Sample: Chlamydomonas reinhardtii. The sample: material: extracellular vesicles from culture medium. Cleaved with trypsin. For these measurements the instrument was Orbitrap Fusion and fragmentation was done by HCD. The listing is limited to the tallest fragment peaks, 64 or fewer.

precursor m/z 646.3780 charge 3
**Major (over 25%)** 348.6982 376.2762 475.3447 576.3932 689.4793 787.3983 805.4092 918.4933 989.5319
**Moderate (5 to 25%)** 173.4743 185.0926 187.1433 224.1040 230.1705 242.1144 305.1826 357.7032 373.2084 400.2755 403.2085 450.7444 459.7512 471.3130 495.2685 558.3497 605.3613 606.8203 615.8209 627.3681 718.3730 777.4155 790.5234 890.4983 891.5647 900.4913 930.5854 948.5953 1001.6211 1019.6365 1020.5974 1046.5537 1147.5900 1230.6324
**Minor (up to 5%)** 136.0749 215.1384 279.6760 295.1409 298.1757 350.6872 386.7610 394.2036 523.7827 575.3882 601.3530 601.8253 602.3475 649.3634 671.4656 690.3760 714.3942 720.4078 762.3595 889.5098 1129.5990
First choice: (+229.16)-GLASC(+57.02)SLAGTTLTVK(+229.16) (confidence 0.99)
Neutral mass: 1936.112 Da | Order not fixed by the main ion series: G1-L2
Annotated peaks: 187.1433 int(TL-CO), 215.1384 int(TL), 230.1705 whole tag, 373.2084 int(GTTL), 376.2762 y(1), 386.7610 y(5)-H2O++, 400.2755 b(2), 471.3130 b(3), 475.3447 y(2), 558.3497 b(4), 576.3932 y(3), 671.4656 y(4)-H2O, 689.4793 y(4), 718.3730 b(5), 777.4155 a(6), 787.3983 b(6)-H2O, 790.5234 y(5), 805.4092 b(6), 890.4983 a(7), 891.5647 y(6), 900.4913 b(7)-H2O, 918.4933 b(7), 930.5854 y(7)-H2O, 948.5953 y(7), 989.5319 b(8), 1001.6211 y(8)-H2O, 1019.6365 y(8), 1046.5537 b(9), 1129.5990 b(10)-H2O, 1147.5900 b(10), 1230.6324 b(11)-H2O